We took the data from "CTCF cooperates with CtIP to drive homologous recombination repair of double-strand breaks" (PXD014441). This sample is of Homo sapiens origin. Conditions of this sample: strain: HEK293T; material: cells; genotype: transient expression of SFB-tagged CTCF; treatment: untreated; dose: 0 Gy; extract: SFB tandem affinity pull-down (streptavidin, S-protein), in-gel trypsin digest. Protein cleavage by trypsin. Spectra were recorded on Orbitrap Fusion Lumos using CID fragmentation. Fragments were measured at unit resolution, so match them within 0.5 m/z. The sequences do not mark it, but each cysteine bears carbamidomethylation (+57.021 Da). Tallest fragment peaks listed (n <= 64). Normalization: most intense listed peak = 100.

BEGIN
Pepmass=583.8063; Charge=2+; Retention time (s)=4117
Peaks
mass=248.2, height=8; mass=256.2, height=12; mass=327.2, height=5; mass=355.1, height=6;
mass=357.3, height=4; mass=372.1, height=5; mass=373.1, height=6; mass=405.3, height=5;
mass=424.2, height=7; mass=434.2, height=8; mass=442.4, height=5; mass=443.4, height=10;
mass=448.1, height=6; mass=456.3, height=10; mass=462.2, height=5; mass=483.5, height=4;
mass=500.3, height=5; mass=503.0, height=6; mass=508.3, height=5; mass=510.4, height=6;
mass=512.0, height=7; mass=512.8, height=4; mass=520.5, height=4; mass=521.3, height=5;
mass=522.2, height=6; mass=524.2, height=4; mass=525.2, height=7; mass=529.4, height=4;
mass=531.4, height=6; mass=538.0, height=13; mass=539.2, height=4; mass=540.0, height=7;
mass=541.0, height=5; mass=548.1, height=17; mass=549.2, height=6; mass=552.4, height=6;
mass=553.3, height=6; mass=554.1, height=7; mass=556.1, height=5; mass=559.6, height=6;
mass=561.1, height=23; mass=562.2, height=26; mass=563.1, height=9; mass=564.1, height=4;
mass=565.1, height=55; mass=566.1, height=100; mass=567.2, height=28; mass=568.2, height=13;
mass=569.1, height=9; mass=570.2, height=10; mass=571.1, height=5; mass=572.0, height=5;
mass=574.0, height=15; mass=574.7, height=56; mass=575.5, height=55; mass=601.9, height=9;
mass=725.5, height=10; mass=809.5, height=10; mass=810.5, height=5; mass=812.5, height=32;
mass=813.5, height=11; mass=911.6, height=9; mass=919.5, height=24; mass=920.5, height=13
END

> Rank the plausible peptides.
(fo)-VQVSYKGETK [0.85]

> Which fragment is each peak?
248.2: y2, 256.2: b2, 327.2: a3, 424.2: b4-H2O, 434.2: y4, 442.4: b4, 456.3: y8^2, 574.7: p-H2O^2, 725.5: y6, 812.5: y7, 813.5: y7 M+1, 911.6: y8, 919.5: b8, 920.5: b8 M+1